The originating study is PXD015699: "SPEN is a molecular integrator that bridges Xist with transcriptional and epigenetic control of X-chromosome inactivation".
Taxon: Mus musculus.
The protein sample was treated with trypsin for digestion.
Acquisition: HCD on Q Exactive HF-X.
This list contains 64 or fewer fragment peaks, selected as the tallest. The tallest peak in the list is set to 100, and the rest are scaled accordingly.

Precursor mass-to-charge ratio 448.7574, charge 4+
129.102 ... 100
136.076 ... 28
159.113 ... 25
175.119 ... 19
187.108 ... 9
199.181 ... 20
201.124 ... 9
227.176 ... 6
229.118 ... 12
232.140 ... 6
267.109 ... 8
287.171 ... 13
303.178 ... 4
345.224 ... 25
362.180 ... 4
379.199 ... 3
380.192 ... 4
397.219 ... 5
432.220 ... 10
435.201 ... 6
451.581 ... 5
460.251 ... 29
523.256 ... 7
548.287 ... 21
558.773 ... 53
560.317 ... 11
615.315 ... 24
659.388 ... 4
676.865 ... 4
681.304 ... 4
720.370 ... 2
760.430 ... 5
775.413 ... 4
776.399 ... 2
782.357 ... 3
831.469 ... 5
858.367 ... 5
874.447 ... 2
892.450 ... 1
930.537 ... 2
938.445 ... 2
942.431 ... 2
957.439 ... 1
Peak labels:
175.119	y1 +R
232.140	y2 +G
303.178	y3 +A
432.220	y4 +E
560.317	y5 +K
659.388	y6 +V
760.430	y7 +T
831.469	y8 +A
930.537	y9 +V
676.865	y13++
451.581	y13+++
Putative peptide: LKPTHEGVVATVKEAGR
Assignment confidence: 90%
Formula: C78H134N24O24
Monoisotopic mass: 1791.0003 Da
Precursor error: +0.1 ppm
Share of listed intensity explained: 15%
Backbone bonds with an ion: 10 of 16
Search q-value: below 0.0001
Protein match: Nuclear receptor corepressor 2 (Ncor2, Q9WU42)
Position in protein: 1377-1393
Precursor neutral mass: 1791.000 Da
Residues the ladder does not order: L1-T4, H5-V8